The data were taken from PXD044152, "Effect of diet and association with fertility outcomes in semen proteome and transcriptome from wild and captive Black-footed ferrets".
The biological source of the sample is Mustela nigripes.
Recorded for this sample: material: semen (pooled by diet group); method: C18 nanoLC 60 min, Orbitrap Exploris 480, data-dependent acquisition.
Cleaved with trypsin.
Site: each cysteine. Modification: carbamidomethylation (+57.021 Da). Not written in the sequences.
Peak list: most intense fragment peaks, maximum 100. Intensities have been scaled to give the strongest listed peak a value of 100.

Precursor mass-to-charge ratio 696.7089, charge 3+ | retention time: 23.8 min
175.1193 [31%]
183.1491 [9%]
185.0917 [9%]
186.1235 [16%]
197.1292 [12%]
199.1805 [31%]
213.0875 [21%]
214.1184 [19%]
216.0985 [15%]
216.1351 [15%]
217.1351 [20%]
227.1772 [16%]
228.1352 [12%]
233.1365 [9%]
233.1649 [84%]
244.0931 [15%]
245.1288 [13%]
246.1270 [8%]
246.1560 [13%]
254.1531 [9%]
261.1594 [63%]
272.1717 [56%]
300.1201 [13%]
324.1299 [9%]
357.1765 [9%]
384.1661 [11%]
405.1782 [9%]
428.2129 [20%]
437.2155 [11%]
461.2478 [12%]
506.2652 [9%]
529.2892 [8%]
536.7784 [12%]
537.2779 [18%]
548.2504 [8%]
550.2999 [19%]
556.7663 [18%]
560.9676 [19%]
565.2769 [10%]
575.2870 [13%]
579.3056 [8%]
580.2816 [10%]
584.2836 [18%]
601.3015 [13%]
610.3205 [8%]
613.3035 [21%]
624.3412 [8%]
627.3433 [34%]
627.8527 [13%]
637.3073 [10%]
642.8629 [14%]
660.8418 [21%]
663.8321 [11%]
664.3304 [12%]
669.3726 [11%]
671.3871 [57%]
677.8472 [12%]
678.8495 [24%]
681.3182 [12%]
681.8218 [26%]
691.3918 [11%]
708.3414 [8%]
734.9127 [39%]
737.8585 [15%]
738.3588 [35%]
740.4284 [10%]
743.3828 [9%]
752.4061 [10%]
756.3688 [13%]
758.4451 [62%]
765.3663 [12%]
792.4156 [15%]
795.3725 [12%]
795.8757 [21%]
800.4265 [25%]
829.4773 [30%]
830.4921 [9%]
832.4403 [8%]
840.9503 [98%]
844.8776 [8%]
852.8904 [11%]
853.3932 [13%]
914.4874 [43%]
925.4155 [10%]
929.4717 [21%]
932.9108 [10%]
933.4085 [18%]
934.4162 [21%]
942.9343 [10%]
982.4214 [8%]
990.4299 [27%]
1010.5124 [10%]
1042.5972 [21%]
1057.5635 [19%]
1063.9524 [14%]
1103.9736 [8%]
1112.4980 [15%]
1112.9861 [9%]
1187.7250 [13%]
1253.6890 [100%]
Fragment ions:
y1: 175.1193
y2: 246.1560
y4: 461.2478
y6: 671.3871
y7: 800.4265
y8: 929.4717
y9: 1057.5635
y9^2: 529.2892
y11: 1253.6890
y11^2: 627.3433
y12^2: 691.3918
y13^2: 734.9127
y14^2: 792.4156
y15^2: 840.9503
y15^3: 560.9676
y16^2: 914.4874
b2: 261.1594
y15-NH3^2: 832.4403
a2: 233.1649
int. PDS: 300.1201
int. PDSK: 428.2129
Candidate sequences:
  IFFPDSKPVKEEPLSQAR (99%)
Modifications: none; Calculated mass: 2087.1051 Da; Cleavages seen: 13 of 17; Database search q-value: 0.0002; Order taken from the database: I1-F2, P8-V9, P13-L14, S15-Q16